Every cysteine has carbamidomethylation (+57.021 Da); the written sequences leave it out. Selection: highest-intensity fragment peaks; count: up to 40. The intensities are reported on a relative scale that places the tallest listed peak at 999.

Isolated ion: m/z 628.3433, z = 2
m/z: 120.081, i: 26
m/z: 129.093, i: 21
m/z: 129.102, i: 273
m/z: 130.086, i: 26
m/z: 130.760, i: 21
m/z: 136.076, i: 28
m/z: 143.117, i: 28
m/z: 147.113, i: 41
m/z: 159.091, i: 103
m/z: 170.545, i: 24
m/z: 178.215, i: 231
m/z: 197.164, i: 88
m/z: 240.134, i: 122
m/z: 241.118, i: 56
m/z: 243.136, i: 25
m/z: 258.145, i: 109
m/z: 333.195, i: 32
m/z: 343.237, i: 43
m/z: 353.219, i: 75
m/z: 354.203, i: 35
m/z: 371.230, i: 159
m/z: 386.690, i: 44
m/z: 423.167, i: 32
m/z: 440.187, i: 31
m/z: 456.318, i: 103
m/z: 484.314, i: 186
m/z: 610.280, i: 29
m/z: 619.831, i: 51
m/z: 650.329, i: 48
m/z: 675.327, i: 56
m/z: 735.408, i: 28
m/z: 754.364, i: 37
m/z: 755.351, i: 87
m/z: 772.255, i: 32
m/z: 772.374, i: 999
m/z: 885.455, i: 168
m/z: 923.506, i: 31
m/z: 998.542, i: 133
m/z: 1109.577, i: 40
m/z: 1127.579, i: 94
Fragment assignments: y1-H2O (129.102), y1-NH3 (130.086), y1 (147.113), imm(W) (159.091), b2-H2O (240.134), b2-NH3 (241.118), int(EI) (243.136), b2 (258.145), y2 (333.195), a3 (343.237), b3-H2O (353.219), b3-NH3 (354.203), b3 (371.230), y7^2 (386.690), int(PGGNN) (440.187), a4 (456.318), b4 (484.314), prec-NH3^2 (619.831), y6 (675.327), y7-NH3 (755.351), y7 (772.374), y8 (885.455), b9 (923.506), y9 (998.542), b10 (1109.577), y10 (1127.579)
Match: KEILPGGNNWK (confident)
Modifications: none
Elemental formula: C57H90N16O16
Explained intensity: 82%
Cleavages seen: 7 of 10
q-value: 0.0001
Precursor neutral mass: 1254.672 Da

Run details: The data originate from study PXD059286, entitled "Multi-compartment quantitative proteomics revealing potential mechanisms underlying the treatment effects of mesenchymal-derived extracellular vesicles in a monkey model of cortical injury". Taxonomy: Macaca mulatta. Aged female rhesus monkeys received a cortical injury to the hand area of primary motor cortex and were given intravenous vehicle (PBS) or mesenchymal stromal cell-derived extracellular vesicles; brain tissue, CSF and plasma proteomes were profiled over time. These runs are depleted plasma collected 14 days after injury, before the second infusion, from six monkeys. High Select depletion of abundant plasma proteins, detergent-cocktail extraction, precipitation and on-pellet trypsin digestion (SEPOD); nano-LC on 65 cm CSH C18 column, 180 min gradient, Orbitrap Fusion Lumos DDA, 240k MS1, HCD MS2 in Orbitrap. Conditions of this sample: material: depleted plasma; health: cortical injury of primary motor cortex; time: 14 days after injury (before second infusion). The peptides come from proteins digested with trypsin. Instrument used: Orbitrap Fusion Lumos. Fragmentation used: HCD.